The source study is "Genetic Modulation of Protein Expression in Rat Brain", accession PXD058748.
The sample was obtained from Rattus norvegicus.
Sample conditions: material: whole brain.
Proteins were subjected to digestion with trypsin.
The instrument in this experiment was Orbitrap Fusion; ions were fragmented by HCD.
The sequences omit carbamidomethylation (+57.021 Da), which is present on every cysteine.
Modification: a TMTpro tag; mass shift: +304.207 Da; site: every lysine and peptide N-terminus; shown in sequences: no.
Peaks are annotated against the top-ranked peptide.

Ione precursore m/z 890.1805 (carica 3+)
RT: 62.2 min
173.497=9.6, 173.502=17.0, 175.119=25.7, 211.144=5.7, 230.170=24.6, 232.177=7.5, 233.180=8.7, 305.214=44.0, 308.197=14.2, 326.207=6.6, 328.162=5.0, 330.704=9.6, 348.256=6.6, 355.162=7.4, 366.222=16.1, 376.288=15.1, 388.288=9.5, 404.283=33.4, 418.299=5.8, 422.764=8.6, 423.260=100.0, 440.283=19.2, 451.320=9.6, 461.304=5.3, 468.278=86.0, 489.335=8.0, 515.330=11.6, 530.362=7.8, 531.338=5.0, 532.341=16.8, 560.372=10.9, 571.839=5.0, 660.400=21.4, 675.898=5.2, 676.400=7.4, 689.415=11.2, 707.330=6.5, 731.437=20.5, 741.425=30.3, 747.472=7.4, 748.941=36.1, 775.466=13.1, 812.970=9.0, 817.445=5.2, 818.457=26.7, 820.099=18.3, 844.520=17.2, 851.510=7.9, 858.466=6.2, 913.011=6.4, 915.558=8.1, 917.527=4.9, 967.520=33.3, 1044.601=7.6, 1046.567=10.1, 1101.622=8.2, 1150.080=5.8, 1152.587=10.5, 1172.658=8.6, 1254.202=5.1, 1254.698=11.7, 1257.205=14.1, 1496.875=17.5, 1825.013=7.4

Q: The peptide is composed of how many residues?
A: Peptide length = 19 residues.

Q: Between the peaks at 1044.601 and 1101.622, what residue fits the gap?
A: For a gap of 57.021, the match is glycine (G), with residue mass 57.021.

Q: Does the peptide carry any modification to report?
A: The answer is no.

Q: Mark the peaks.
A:
ion	m/z
y(1)	175.119
y(4)	515.330
y(6)	741.425
y(8)	967.520
y(10)	1496.875
y(10)^2	748.941
y(12)^2	812.970
y(14)	1825.013
y(14)^2	913.011
b(1)	404.283
b(2)	532.341
b(3)	660.400
b(4)	731.437
b(5)	844.520
b(6)	915.558
b(7)	1044.601
b(8)	1101.622
b(9)	1172.658
b(11)^2	851.510
a(1)	376.288
internal-QQA	328.162
internal-PEQ	355.162
cleaved tag	305.214

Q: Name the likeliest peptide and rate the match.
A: {"VQQALAEGAPKPEPEQVIR": "99%"}